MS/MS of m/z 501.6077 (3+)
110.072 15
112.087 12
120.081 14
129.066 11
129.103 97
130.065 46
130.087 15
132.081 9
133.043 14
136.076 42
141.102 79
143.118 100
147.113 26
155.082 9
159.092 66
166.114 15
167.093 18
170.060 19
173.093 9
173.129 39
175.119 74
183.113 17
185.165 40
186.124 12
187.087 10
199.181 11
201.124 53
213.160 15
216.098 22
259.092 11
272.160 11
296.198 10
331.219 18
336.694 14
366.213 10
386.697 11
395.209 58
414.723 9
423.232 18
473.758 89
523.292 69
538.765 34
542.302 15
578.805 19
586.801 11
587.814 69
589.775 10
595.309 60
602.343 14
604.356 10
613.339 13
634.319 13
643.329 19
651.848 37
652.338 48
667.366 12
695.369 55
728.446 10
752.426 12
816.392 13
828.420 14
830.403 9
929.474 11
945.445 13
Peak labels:
mz,ion
175.119,y1
595.309,y9 2+
395.209,y5 2+
695.369,y11 2+
201.124,b2
136.076,imm. Y
173.129,a2
651.848,y10 2+
538.765,y8 2+
643.329,y10-NH3 2+
331.219,y2
183.113,b2-H2O
110.072,imm. H
166.114,y2 2+
112.087,imm. R-NH3
386.697,y5-NH3 2+
586.801,b10 2+
296.198,b3-H2O
Match: LSIIATDH[Carbamidomethyl]TYRR
Match confidence: 70%
Next best: something unlisted (30%)

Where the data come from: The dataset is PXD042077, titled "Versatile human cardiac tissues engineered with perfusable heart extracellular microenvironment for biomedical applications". Taxonomy: Sus scrofa domesticus. Experimental condition: material: decellularized heart extracellular matrix hydrogel. Digestion of the proteins employed trypsin. Spectra were acquired by HCD fragmentation; the instrument was Q Exactive HF.